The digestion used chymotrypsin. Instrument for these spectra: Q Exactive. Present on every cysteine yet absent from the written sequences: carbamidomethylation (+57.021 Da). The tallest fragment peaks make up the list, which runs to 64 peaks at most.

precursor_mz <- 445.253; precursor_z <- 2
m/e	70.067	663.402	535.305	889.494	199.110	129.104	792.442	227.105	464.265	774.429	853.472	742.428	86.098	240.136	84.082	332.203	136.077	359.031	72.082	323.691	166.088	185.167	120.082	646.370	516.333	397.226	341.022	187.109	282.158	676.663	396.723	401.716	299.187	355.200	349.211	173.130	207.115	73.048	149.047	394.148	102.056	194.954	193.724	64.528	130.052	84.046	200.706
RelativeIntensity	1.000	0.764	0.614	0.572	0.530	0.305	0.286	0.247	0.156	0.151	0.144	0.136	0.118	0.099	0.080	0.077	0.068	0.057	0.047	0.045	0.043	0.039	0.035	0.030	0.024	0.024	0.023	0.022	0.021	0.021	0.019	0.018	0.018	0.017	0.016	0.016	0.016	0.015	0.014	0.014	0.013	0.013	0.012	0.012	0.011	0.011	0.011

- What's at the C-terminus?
  Phenylalanine, i.e. F.

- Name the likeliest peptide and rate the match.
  {"PEKAARAF": "99%"}

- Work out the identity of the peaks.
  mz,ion
70.067,imm P
84.046,imm E-H2O
84.082,imm K-NH3
102.056,imm E
120.082,imm F
166.088,y1
199.110,a2
227.105,b2
240.136,b5-H2O++
299.187,AAR internal
323.691,y6-NH3++
332.203,y6++
355.200,b3
396.723,y7++
464.265,y4
535.305,y5
646.370,y6-NH3
663.402,y6
774.429,y7-H2O
792.442,y7
889.494,p

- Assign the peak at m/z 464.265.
  Ion: y4. m/z: 464.265. Corresponds to the last 4 residues (ARAF), charge 1+.